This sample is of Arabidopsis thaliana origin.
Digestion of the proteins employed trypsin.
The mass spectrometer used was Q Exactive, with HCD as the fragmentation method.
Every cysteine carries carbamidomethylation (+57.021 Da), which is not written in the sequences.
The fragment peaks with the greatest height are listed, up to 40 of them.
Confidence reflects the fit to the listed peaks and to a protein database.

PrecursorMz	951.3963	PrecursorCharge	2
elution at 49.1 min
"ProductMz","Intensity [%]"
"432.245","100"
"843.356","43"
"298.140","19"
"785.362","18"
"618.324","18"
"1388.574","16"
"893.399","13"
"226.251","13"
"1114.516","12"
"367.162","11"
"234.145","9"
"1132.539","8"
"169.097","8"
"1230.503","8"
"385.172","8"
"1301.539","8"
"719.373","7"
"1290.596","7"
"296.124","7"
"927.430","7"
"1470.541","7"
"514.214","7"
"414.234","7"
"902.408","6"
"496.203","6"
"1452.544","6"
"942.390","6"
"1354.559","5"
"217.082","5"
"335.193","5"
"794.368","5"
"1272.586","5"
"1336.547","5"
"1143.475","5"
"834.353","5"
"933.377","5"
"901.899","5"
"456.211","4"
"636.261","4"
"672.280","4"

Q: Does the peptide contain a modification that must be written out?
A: Yes. The peptide carries the following: phosphorylation on S9.

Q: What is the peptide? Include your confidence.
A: ESPAESASS(ph)QETWPTSK
Assignment confidence: probable
Lower-ranked matches: ESPAESAS(ph)SQETWPTSK, unlikely

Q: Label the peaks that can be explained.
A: 432.25: y4, 843.36: y15 2+, 298.14: int. PAE, 618.32: y5, 1388.57: y12, 367.16: b4-H2O, 234.15: y2, 169.10: int. PA, 1230.50: y10, 385.17: b4, 1301.54: y11, 719.37: y6, 1290.60: y12-H3PO4, 296.12: b3-H2O, 1470.54: b13, 514.21: b5, 414.23: y4-H2O, 902.41: precursor-H3PO4 2+, 496.20: b5-H2O, 942.39: precursor-H2O 2+, 217.08: b2, 335.19: y3, 794.37: y15-H3PO4 2+, 1143.48: y9, 834.35: y15-H2O 2+, 456.21: int. PAESA, 672.28: b7